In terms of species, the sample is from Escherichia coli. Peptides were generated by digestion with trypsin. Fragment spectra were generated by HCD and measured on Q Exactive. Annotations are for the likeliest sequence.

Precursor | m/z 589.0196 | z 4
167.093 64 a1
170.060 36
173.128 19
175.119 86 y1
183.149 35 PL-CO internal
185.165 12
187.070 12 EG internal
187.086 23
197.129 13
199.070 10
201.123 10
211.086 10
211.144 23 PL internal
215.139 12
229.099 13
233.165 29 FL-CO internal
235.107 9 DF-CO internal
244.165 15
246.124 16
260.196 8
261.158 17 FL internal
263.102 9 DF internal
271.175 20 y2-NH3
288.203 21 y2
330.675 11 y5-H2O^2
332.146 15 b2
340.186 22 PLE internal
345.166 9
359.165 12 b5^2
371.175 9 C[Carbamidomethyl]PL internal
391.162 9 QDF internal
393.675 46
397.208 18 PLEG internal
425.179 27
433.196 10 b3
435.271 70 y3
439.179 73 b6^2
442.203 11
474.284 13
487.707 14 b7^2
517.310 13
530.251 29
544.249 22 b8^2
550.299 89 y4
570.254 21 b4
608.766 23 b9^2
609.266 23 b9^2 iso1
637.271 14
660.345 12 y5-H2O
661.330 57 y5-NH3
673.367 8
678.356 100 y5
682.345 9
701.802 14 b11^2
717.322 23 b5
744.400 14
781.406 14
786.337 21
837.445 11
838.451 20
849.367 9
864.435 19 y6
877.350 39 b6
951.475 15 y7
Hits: {"[Carbamidomethyl]-HHTHFC[Carbamidomethyl]PLEGESWQDFLR": 0.40, "HH[Carbamidomethyl]THFC[Carbamidomethyl]PLEGESWQDFLR": 0.15, "H[Carbamidomethyl]HTHFC[Carbamidomethyl]PLEGESWQDFLR": 0.15}
Neutral mass: 2352.049 Da